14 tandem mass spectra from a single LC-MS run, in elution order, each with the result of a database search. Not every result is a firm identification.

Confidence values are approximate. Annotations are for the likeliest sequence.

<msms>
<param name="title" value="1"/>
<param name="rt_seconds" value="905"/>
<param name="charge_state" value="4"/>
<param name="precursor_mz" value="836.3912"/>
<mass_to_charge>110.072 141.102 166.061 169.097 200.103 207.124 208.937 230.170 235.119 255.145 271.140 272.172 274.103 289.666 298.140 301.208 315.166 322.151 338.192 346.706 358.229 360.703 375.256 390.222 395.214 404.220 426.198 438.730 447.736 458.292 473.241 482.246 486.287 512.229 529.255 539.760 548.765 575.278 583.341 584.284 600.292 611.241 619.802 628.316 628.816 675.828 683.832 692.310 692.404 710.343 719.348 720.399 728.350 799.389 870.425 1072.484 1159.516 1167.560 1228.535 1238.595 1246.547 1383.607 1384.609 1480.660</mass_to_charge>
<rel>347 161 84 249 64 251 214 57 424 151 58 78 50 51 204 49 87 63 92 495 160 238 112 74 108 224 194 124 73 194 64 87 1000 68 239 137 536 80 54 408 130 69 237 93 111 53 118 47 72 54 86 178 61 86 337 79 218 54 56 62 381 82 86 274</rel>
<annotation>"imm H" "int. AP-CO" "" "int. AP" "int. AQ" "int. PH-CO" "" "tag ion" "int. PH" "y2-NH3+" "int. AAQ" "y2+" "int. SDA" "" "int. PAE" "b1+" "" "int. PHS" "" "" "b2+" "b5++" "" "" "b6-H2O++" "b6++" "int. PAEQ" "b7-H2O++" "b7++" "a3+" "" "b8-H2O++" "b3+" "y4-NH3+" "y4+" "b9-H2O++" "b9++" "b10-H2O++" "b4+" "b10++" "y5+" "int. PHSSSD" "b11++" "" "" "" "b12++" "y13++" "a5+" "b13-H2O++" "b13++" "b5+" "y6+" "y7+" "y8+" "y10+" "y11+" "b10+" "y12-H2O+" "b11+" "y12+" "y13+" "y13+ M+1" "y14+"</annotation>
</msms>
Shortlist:
1. [TMT6plex]-AGQPHSSSDAAQAPAEQPHSSSDAAQAPC[Carbamidomethyl]PR, 99%
Measured neutral mass: 3341.536 Da

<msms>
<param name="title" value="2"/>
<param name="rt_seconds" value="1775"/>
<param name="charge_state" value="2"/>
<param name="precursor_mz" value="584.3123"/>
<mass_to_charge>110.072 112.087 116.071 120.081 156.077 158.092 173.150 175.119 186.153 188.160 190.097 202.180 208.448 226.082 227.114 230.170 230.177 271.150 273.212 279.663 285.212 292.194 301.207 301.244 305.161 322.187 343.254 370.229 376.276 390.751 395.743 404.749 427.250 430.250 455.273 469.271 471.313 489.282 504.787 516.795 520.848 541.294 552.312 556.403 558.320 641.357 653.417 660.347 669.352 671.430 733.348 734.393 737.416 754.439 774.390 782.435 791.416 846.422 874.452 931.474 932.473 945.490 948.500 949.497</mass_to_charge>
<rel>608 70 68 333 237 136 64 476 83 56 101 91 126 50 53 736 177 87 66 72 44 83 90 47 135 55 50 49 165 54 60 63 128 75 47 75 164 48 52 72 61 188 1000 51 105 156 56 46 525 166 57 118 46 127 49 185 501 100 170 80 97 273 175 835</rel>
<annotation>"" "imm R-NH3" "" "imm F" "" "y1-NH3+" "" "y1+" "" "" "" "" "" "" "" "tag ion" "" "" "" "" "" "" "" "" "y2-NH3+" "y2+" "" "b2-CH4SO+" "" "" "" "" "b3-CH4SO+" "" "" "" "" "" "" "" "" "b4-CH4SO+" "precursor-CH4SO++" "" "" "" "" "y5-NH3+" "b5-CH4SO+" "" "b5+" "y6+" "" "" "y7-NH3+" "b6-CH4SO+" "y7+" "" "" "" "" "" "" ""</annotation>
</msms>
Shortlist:
1. [TMT6plex]-M[Oxidation]GGNQLFR, 99%
Measured neutral mass: 1166.610 Da

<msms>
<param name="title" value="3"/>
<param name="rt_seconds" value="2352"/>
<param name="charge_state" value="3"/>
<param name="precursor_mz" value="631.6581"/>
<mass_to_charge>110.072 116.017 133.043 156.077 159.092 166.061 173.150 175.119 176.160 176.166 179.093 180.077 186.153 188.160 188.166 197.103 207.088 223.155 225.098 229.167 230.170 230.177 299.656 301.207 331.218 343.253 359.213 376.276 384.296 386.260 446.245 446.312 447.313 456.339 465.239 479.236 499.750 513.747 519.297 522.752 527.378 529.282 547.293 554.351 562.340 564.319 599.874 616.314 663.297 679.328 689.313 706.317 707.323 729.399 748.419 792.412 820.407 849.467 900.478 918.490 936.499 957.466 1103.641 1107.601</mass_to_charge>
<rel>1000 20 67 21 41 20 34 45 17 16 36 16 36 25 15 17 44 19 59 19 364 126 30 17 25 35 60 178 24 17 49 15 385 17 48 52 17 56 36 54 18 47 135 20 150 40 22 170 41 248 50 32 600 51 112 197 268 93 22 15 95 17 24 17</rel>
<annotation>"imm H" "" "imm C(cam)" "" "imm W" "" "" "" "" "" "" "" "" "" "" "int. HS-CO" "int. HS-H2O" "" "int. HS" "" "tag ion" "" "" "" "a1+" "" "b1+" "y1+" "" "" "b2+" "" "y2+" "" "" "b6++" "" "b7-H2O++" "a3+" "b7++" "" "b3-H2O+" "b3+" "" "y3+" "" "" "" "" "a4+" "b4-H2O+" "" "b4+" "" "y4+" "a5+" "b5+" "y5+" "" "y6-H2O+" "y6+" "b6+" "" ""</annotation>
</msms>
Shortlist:
1. [TMT6plex]-ESTC[Carbamidomethyl]IHSTWDAK[TMT6plex], 99%
Measured neutral mass: 1891.952 Da

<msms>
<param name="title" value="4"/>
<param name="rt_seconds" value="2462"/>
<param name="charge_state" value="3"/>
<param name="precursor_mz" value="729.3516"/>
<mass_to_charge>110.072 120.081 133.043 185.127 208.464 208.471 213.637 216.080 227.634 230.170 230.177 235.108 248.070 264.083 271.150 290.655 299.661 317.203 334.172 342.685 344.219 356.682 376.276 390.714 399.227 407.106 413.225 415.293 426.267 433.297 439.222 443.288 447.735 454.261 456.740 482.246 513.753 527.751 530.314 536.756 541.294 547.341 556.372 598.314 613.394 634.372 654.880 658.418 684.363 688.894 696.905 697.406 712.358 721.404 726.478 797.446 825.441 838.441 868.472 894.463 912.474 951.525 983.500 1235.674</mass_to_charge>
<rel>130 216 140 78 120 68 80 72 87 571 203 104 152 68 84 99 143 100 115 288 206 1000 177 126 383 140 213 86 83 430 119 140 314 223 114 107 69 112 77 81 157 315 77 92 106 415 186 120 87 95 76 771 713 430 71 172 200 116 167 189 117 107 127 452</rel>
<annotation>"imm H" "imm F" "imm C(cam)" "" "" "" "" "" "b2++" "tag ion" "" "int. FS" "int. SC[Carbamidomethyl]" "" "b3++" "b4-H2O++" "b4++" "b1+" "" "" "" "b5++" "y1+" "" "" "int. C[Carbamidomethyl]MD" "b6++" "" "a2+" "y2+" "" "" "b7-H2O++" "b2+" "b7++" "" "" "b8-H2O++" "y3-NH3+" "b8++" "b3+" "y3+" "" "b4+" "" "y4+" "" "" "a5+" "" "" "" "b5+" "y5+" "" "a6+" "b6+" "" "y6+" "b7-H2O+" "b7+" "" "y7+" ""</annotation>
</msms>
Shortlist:
1. [TMT6plex]-SHSGNISC[Carbamidomethyl]MDFSSNGK[TMT6plex], 99%
Measured neutral mass: 2185.033 Da

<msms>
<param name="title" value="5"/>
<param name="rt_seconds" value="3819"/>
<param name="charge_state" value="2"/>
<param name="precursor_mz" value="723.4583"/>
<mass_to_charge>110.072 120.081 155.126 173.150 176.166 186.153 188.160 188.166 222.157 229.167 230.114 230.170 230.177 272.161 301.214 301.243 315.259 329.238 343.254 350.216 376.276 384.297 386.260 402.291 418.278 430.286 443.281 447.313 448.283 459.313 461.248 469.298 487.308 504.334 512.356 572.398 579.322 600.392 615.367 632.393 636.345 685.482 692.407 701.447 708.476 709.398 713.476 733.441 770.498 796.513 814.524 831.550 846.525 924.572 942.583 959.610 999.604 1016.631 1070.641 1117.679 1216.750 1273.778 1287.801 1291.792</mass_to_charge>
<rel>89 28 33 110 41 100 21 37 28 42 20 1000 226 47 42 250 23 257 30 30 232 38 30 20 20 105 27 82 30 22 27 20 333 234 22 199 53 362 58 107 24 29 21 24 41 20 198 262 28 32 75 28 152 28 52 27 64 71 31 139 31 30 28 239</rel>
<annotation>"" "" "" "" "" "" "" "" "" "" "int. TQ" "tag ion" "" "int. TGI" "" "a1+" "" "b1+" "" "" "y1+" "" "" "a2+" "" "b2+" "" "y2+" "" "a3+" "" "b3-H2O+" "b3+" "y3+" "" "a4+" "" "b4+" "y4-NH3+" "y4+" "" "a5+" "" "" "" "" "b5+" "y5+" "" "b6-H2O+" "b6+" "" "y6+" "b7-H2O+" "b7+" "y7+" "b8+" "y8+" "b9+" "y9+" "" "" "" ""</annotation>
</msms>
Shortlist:
1. [TMT6plex]-VTGIITQGAK[TMT6plex], 99%
Measured neutral mass: 1444.902 Da

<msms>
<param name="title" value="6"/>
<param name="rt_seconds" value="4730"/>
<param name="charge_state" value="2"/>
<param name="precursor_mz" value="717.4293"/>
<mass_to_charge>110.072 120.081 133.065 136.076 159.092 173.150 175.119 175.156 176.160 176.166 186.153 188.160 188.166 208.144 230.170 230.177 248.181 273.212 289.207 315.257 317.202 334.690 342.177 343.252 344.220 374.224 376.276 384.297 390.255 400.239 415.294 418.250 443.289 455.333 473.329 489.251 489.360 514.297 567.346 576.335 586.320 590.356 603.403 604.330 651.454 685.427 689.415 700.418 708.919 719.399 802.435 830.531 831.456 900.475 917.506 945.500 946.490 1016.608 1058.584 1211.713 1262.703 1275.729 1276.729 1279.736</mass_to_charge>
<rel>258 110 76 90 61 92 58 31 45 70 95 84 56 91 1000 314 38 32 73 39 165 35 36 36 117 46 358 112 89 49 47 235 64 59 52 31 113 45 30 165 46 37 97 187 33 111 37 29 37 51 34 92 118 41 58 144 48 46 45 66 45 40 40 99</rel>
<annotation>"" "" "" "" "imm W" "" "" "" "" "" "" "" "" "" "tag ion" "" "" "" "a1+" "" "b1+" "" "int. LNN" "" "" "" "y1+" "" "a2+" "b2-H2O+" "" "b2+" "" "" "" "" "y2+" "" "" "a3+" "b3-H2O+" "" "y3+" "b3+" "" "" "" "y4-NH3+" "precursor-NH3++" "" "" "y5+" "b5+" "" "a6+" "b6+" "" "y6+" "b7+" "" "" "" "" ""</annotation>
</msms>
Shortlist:
1. [TMT6plex]-STWLNNIK[TMT6plex], 99%
Measured neutral mass: 1432.844 Da

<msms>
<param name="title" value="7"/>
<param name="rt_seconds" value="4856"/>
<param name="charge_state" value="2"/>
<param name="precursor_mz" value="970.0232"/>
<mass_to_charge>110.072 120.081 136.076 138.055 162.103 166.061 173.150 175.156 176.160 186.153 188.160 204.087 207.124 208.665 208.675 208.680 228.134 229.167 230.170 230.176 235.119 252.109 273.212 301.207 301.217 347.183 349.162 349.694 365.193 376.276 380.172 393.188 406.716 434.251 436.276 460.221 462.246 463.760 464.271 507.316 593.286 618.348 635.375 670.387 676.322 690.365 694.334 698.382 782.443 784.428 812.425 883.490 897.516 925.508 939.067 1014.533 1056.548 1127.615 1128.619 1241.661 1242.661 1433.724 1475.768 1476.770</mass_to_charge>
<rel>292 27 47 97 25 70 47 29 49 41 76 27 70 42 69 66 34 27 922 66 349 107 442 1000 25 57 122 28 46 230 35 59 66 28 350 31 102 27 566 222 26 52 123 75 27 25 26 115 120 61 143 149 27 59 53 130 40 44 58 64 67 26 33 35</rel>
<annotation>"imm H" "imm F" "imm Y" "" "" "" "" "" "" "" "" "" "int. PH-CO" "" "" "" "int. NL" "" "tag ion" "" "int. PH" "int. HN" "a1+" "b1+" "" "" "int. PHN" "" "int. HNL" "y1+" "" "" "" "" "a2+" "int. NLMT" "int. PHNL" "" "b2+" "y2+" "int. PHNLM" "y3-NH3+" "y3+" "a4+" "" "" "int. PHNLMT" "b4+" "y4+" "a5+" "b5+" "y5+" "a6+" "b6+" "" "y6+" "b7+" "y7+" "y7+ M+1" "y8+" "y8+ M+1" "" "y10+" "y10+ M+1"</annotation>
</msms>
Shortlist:
1. [TMT6plex]-AYPHNLMTFQMK[TMT6plex], 99%
Measured neutral mass: 1938.032 Da

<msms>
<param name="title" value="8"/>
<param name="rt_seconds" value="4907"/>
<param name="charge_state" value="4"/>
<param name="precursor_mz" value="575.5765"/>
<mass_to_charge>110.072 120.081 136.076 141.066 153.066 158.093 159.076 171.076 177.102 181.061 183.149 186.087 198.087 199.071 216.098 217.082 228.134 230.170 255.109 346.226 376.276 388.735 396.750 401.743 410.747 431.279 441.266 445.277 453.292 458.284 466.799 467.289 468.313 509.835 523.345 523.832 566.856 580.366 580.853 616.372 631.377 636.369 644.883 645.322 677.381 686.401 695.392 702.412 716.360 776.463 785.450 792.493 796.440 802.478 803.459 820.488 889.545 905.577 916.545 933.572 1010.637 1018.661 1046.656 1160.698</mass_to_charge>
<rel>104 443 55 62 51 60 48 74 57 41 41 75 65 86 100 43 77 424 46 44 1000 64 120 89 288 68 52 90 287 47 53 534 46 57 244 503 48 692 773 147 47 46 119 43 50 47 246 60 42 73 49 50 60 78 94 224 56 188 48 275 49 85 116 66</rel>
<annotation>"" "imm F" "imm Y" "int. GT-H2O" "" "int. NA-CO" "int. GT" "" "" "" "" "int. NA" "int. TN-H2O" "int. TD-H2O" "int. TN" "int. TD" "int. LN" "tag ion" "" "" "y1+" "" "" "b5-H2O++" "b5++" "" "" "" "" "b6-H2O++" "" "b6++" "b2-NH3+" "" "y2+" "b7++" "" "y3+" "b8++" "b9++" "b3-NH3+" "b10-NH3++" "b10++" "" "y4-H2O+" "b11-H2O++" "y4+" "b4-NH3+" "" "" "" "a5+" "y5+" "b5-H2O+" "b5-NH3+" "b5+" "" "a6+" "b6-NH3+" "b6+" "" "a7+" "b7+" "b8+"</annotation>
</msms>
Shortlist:
1. [TMT6plex]-RVYATILNAGTNTDGFK[TMT6plex], 99%
Measured neutral mass: 2298.277 Da

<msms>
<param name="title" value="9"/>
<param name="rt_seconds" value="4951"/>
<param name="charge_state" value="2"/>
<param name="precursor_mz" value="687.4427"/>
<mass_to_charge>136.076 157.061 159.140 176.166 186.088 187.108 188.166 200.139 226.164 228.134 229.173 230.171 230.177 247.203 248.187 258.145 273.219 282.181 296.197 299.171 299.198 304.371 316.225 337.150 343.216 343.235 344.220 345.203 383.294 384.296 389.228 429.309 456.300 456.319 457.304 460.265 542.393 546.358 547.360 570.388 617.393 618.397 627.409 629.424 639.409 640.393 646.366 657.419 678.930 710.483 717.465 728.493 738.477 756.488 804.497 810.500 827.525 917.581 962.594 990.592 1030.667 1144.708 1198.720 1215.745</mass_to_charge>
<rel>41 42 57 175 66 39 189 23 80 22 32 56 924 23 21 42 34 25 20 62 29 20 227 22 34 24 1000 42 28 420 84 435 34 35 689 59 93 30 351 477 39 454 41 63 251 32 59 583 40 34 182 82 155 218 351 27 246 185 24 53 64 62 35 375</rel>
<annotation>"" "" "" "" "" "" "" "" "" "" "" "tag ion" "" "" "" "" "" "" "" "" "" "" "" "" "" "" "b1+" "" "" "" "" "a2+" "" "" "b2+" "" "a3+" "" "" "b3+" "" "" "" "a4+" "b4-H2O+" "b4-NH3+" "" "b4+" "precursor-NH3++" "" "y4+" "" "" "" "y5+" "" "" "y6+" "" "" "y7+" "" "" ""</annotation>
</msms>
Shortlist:
1. [TMT6plex]-NLLSIDLK[TMT6plex], 65%
2. [TMT6plex]-NLLISDLK[TMT6plex], 5%
The order of two neighbouring residues is in doubt.
Measured neutral mass: 1372.871 Da

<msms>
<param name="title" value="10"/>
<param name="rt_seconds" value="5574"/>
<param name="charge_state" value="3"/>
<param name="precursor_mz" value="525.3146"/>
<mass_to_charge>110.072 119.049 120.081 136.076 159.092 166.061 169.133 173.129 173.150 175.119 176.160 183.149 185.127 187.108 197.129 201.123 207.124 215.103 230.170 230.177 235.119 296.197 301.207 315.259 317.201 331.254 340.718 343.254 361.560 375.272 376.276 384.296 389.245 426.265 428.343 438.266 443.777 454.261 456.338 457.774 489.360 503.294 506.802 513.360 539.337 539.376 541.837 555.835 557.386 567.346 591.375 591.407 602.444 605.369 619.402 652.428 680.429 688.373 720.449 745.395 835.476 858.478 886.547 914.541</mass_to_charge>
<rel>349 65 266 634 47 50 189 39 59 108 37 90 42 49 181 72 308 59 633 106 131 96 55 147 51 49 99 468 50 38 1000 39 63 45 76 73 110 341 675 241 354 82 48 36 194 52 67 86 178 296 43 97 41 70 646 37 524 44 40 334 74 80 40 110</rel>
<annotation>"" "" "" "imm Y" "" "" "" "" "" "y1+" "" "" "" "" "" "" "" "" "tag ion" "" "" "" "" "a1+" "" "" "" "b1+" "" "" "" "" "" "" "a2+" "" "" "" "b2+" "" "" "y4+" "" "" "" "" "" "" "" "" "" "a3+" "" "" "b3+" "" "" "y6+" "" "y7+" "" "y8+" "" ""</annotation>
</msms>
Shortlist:
1. [TMT6plex]-LLYPLGGQTNLR, 99%
Measured neutral mass: 1572.922 Da
Probable co-eluting peptide: [TMT6plex]-SHILPHPVVVADLLK[TMT6plex] (4+, m/z 524.83): 376.276 y1+ | 454.261 b2+ | 489.360 y2+ | 567.346 b3+ | 602.444 y3+ | 680.429 b4+ | 914.541 b6+

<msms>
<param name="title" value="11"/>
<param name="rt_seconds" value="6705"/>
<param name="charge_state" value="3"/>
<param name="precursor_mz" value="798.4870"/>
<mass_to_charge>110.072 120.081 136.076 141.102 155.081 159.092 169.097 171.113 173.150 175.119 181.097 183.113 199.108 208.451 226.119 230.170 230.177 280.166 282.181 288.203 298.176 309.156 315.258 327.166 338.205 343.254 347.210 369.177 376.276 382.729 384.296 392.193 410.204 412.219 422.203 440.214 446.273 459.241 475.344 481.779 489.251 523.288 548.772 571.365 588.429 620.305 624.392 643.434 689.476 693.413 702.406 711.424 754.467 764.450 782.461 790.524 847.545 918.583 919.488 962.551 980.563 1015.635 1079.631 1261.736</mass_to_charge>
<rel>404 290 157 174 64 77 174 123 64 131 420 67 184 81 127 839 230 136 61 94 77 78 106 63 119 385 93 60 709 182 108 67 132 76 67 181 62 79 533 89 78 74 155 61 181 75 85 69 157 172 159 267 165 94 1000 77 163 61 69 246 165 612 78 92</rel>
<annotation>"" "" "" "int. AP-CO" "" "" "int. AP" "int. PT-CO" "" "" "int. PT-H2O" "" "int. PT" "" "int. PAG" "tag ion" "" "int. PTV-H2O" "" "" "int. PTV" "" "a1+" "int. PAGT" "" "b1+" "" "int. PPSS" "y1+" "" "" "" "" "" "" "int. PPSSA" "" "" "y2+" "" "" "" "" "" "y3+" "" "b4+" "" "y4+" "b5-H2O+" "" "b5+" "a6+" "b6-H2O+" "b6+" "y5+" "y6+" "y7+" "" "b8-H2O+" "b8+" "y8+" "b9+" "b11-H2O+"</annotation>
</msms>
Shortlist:
1. [TMT6plex]-IPPSSAPTVLSVPAGTTIVK[TMT6plex], 99%
Measured neutral mass: 2392.439 Da

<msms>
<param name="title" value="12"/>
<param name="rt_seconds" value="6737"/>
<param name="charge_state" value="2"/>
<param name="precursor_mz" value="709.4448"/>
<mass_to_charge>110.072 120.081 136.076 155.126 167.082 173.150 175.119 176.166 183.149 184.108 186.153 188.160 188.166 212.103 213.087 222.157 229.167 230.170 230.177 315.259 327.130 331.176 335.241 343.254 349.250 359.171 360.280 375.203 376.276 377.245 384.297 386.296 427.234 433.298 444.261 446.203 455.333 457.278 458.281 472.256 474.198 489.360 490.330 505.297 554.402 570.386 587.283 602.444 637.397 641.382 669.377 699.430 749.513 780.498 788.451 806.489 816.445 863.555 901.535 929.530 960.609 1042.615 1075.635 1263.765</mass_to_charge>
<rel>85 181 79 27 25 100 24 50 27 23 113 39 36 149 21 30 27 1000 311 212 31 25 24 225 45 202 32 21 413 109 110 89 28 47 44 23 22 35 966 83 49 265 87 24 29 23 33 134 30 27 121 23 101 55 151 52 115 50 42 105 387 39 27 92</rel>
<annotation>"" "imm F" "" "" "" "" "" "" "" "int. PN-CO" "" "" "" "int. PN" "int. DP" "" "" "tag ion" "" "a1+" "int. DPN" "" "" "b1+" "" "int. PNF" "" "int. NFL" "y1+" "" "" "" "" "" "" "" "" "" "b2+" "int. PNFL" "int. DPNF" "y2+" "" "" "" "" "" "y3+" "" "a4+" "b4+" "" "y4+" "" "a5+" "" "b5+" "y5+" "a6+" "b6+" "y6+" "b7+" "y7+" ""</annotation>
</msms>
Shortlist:
1. [TMT6plex]-LDPNFLLK[TMT6plex], 99%
Measured neutral mass: 1416.875 Da

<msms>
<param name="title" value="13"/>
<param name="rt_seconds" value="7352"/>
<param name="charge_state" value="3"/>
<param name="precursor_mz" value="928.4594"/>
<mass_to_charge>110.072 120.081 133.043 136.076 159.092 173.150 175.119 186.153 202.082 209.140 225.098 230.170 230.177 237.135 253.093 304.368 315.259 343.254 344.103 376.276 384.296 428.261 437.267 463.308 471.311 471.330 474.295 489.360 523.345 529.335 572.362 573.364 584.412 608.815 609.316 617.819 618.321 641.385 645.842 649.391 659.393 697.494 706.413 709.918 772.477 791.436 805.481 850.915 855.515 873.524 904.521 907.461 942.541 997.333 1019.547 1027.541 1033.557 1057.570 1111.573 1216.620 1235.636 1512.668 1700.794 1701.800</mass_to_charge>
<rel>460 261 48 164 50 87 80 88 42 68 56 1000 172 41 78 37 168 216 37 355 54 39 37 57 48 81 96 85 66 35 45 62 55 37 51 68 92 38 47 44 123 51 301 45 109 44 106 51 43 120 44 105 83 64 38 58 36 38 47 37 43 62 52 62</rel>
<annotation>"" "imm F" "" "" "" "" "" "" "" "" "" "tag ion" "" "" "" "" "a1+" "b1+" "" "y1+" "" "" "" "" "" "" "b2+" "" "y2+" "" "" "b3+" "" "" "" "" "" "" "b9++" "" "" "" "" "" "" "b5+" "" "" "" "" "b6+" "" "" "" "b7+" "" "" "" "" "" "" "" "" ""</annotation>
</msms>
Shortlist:
1. [TMT6plex]-LMVSMLDRDMSGTM[Oxidation]GFNEFK[TMT6plex], 55%
2. [TMT6plex]-LMVSMLDRDM[Oxidation]SGTMGFNEFK[TMT6plex], 35%
Positional isomers that this scan does not fully resolve.
Measured neutral mass: 2782.356 Da

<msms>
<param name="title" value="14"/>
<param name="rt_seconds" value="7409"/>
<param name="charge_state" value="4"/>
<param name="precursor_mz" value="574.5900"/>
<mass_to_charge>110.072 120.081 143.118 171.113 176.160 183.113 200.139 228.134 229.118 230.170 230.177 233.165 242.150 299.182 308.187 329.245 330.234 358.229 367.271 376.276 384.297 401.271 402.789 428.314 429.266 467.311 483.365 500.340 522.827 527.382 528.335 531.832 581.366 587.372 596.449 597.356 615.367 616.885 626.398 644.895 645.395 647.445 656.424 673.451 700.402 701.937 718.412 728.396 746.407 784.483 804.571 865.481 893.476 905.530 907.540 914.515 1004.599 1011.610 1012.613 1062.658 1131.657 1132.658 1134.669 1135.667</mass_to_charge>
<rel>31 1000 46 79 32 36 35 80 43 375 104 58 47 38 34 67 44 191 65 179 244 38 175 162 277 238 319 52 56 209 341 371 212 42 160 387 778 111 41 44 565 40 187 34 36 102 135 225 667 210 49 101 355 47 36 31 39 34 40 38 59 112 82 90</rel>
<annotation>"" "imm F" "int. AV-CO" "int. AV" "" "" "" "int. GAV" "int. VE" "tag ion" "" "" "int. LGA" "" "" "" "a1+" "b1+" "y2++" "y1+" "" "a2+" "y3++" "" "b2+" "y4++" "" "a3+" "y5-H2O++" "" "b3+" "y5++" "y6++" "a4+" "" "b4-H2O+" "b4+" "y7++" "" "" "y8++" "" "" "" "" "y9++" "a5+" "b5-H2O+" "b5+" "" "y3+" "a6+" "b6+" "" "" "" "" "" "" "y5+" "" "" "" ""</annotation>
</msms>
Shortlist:
1. [TMT6plex]-QAVSMFLGAVEEAK[TMT6plex]K[TMT6plex], 99%
Measured neutral mass: 2294.331 Da

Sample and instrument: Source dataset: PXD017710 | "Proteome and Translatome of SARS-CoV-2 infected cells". Source species: Homo sapiens. Methanol/chloroform precipitation, urea lysis, LysC/trypsin digestion, C18 SepPak desalting, TMT labelling, pooling, high-pH reversed-phase fractionation (8 fractions); Q Exactive HF. Recorded for this sample: run type: fraction series; material: cells; fraction: 7. Proteins were subjected to digestion with trypsin. Run on Q Exactive HF, fragmented with HCD.